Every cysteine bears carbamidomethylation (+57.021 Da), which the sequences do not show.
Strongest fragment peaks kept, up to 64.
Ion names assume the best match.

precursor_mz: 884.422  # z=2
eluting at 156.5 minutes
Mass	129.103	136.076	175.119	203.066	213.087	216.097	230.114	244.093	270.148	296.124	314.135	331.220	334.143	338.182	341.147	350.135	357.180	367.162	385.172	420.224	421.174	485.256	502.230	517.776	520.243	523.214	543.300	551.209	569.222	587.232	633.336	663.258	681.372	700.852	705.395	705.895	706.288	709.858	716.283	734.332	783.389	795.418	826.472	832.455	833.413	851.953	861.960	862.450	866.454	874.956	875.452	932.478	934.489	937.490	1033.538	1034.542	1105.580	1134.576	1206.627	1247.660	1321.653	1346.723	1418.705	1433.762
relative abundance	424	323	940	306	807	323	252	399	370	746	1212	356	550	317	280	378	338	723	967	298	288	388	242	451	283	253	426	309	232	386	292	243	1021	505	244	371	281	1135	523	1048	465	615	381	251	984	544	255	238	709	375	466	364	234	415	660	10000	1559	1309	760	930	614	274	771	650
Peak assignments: {"y(9)": 1034.542, "y(10)": 1105.580, "int PDT": 314.135, "y(13)++": 709.858, "y(5)": 681.372, "int PDTA": 385.172, "y(1)": 175.119, "int PD": 213.087, "y(13)": 1418.705, "y(11)": 1206.627, "int PDT-H2O": 296.124, "y(7)": 866.454, "y(6)": 795.418, "y(12)": 1321.653, "b(7)-H2O": 716.283, "y(13)-H2O++": 700.852, "y(14)++": 783.389, "y(9)++": 517.776, "y(8)": 937.490, "y(3)": 485.256, "b(3)": 350.135, "Imm-Y": 136.076, "y(2)": 338.182, "b(2)": 203.066, "b(6)": 663.258}
Proposed peptide: SDFPDTAPAANPVFYR
How sure: 99%
Not ruled out: none
Modifications: none | Formula: C81H114N20O25 | Monoisotopic mass: 1766.8264 Da | Intensity explained: 61% | Bonds covered: 13 of 15 | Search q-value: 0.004 | Termini: one end was not made by the enzyme | Residues whose order the peaks leave open: S1-D2, P12-V13

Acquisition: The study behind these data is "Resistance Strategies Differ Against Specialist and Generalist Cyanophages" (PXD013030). Sample conditions: organism: Synechococcus; treatment: cyanophage infection. Enzymatic digestion was performed using trypsin. MS2 spectra: HCD, acquired on Q Exactive.